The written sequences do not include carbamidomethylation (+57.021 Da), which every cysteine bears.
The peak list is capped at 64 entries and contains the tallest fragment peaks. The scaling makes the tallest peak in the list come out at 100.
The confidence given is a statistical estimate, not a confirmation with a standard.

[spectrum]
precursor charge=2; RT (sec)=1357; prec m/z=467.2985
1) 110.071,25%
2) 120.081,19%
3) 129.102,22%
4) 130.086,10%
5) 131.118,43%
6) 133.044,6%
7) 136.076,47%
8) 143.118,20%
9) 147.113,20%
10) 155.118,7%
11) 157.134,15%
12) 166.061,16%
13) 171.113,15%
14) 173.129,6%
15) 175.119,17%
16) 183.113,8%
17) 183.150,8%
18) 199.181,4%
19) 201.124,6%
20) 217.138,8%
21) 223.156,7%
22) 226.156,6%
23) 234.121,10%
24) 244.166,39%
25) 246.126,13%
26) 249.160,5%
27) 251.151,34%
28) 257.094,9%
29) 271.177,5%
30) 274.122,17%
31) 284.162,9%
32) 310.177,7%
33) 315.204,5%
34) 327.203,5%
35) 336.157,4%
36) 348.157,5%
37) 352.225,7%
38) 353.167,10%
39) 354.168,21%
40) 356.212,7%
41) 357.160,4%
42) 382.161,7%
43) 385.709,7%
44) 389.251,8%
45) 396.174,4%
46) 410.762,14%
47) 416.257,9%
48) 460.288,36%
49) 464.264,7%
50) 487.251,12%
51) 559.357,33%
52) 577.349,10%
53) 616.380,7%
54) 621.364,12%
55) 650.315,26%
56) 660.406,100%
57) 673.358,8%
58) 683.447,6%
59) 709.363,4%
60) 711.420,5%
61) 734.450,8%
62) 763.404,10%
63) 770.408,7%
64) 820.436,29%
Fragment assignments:
| m/z | ion |
|---|---|
| 110.071 | imm H |
| 129.102 | y1-H2O |
| 130.086 | y1-NH3 |
| 147.113 | y1 |
| 223.156 | a2 |
| 226.156 | y2-H2O |
| 244.166 | y2 |
| 251.151 | b2 |
| 464.264 | b4 |
| 577.349 | b5 |
| 683.447 | y6 |
Sequence: IHNVLLPK
Confidence: firm
Modifications: none
Precursor mass error: +1.8 ppm
Bond coverage: 5 of 7
Residues the ladder does not order: I1-H2, N3-V4

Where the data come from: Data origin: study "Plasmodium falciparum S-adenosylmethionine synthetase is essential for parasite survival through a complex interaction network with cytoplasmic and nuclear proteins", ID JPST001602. Experimental condition: organism: Plasmodium falciparum; strain: NF54; extract: streptavidin pull-down of biotinylated proteins; method: nanoLC-MS/MS Orbitrap Exploris 480 DDA positive mode. Protease used: trypsin. Fragmentation: HCD.